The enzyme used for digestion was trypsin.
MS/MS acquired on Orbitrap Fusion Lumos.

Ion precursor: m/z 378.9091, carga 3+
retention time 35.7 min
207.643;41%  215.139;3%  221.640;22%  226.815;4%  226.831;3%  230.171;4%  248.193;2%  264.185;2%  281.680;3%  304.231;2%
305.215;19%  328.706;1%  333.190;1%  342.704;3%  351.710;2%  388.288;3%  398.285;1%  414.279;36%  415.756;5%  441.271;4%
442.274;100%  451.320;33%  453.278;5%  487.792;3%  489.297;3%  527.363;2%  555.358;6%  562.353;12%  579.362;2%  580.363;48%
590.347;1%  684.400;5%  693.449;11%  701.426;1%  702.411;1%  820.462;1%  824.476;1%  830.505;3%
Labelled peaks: 451.320 = y1+ +K(+304.21) | 580.363 = y2+ +E | 693.449 = y3+ +L | 215.139 = b2+ +TL | 442.274 = b4+ +AR | 221.640 = b4++ | 555.358 = b5+ +L | 684.400 = b6+ +E | 342.704 = b6++ | 562.353 = y2-H2O+ | 281.680 = y2-H2O++ | 414.279 = a4+ | 527.363 = a5+ | 305.215 = whole tag
Best match: TLARLEK(+304.21) - 80% or another sequence or form - 20%